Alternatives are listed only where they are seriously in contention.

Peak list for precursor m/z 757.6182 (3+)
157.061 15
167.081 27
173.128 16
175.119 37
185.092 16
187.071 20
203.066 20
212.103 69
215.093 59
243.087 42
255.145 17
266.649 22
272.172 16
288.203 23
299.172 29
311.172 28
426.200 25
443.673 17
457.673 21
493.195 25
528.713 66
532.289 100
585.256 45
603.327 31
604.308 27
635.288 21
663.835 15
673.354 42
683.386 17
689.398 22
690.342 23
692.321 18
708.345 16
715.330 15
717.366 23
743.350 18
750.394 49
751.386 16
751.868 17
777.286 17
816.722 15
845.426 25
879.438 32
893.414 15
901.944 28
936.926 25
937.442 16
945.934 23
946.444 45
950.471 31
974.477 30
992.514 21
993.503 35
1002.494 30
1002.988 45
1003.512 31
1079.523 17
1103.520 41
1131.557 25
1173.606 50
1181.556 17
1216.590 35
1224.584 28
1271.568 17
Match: SDGES(ph)DS(ph)PEKEAEFAPYPR, 0.75 or S(ph)DGESDS(ph)PEKEAEFAPYPR, 0.10
From protein: Amyloid-beta A4 precursor protein-binding family A member 1 (Apba1, B2RUJ5); Position in protein: 246-264; Measured neutral mass: 2269.833 Da
Peak annotations under the best match:
* 175.12 = y1
* 272.17 = y2
* 532.29 = y4
* 266.65 = y4 2+
* 603.33 = y5
* 750.39 = y6
* 879.44 = y7
* 950.47 = y8
* 1079.52 = y9
* 604.31 = y10 2+
* 717.37 = y12 2+
* 203.07 = b2
* 255.15 = y2-NH3
* 708.35 = y12-H2O 2+
* 751.87 = y13-H3PO4 2+

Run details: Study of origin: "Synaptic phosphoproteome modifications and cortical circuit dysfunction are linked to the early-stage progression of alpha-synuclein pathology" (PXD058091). In terms of species, the sample is from Mus musculus. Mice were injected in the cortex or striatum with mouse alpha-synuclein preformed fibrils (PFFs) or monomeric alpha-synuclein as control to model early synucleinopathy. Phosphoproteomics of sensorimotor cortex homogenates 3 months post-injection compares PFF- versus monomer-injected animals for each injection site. Peptides were generated by digestion with trypsin. Recorded with HCD fragmentation (instrument: Orbitrap Fusion Lumos).